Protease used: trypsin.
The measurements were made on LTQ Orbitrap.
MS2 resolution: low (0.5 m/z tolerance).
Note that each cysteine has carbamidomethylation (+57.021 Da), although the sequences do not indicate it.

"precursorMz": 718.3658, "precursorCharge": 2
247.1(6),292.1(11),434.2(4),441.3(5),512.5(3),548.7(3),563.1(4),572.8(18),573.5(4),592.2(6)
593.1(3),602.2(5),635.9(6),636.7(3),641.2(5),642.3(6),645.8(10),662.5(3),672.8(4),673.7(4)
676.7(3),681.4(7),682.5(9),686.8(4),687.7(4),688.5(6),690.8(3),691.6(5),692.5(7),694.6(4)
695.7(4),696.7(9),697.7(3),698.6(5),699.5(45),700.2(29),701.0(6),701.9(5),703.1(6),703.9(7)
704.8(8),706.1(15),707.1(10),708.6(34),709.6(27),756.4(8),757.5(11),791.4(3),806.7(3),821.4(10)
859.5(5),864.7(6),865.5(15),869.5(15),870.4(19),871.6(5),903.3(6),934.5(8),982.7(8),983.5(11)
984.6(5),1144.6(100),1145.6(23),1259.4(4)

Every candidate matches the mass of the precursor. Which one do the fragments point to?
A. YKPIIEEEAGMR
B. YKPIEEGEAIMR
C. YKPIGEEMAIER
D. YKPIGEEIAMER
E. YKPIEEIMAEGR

Option: A; peptide: YKPIIEEEAGMR.

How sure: 99%
Peak labels: 1144.6 y10, 1145.6 y10 M+1, 572.8 y10^2, 292.1 b2, 821.4 y7, 934.5 y8, 692.5 y6, 434.2 y4, 563.1 y5